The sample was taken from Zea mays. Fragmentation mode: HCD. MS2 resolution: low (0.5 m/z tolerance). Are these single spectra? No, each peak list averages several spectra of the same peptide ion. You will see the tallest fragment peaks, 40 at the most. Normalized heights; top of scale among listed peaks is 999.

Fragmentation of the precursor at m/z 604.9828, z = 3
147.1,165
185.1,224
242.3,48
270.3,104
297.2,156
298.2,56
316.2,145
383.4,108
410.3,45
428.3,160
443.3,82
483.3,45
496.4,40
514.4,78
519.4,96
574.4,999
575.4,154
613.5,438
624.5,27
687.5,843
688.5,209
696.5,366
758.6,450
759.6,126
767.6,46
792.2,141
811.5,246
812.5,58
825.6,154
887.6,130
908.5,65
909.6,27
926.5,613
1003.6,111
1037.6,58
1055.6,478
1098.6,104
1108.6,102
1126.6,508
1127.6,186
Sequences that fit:
- DDLRLPTDEALEGQIK [99%]
Formula: C77H129N21O29; Monoisotopic mass: 1811.9265 Da; Backbone bonds with an ion: 8 of 15; Order taken from the database: L3-L5, P6-T7, E12-I15
Ion assignments:
  147.1 y1
  574.4 y5
  687.5 y6
  758.6 y7
  887.6 y8
  792.2 y14 2+
  613.5 b5
  811.5 b7
  926.5 b8
  1055.6 b9
  1126.6 b10
  242.3 y2-H2O
  428.3 y4-NH3
  483.3 b4-NH3
  908.5 b8-H2O
  1037.6 b9-H2O
  519.4 b9-H2O 2+
  1108.6 b10-H2O
  316.2 a3
  1098.6 a10
  575.4 y5 M+1
  688.5 y6 M+1
  759.6 y7 M+1
  812.5 b7 M+1
  909.6 b8-H2O M+1
  1127.6 b10 M+1